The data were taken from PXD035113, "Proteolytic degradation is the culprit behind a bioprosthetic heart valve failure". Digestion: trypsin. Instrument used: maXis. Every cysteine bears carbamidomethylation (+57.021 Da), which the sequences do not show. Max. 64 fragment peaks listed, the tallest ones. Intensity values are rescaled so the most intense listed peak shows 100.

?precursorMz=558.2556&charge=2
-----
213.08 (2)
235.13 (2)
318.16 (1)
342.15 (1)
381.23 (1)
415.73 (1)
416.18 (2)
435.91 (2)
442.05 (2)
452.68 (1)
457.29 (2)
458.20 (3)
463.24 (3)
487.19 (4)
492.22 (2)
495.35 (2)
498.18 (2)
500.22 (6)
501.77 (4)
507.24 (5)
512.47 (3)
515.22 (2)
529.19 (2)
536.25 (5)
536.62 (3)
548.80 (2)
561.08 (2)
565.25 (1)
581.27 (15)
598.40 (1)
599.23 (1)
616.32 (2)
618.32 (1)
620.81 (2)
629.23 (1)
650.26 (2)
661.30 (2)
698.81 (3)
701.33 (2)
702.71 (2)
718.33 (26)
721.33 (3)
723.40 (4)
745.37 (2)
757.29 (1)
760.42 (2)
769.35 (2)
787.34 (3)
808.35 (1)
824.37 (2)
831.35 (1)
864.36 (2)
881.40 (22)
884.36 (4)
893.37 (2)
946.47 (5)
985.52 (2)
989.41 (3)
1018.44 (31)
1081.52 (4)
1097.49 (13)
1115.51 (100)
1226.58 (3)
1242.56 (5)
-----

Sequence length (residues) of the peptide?
Residue count: 9.

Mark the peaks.
581.27	y5
718.33	y6
881.40	y7
1018.44	y8
769.35	b6
884.36	b7
864.36	y7-NH3
1115.51	precursor
487.19	internal-HSFD

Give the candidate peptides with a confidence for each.
PHYHSFDGR [0.98]

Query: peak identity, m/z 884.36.
m/z 884.36 is assigned as b7, that is, the first 7 residues (PHYHSFD), charge 1+.

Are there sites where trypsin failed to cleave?
No, none.

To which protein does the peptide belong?
IgGFc-binding protein (FCGBP, Q9Y6R7), residues 1679 to 1687.

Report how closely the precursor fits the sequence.
The calculated m/z is 558.2545, so the error is +2.0 ppm.